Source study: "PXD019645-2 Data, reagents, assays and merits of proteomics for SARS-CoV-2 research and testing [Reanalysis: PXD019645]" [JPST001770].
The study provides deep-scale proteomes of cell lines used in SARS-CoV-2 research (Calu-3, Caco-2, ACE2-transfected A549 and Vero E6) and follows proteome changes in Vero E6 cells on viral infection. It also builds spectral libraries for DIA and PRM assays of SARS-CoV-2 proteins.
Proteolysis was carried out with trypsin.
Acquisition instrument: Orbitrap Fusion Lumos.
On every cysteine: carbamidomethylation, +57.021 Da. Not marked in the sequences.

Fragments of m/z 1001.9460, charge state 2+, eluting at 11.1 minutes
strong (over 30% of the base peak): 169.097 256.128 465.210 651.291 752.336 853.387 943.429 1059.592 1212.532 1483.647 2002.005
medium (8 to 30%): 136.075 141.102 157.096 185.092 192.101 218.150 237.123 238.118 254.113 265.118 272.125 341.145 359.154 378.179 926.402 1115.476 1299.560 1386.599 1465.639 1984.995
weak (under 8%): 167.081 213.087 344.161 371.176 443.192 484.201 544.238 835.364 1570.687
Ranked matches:
1) YTPASPSSPDFTTWSCAK - near certain
Formula: C89H127N21O30S
Theoretical neutral mass: 2001.8778 Da
Mass error: -0.2 ppm
Bonds covered: 13 of 17
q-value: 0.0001
Assignments:
1212.532 → y_10
1483.647 → y_13
256.128 → internal PAS
169.097 → internal PA
465.210 → y_4
651.291 → y_5
752.336 → y_6
853.387 → y_7
1299.560 → y_11
141.102 → internal PA-CO
238.118 → internal PAS-H2O
254.113 → internal SPS-H2O
1386.599 → y_12
378.179 → y_3
237.123 → a_2
185.092 → internal SP
272.125 → internal SPS
265.118 → b_2
136.075 → Y immonium
1115.476 → y_9
359.154 → internal SPSS
157.096 → internal SP-CO
218.150 → y_2
1465.639 → y_13-H2O
344.161 → b_3-H2O
835.364 → y_7-H2O
484.201 → internal PSSPD
1570.687 → y_14
167.081 → internal SP-H2O
213.087 → internal PD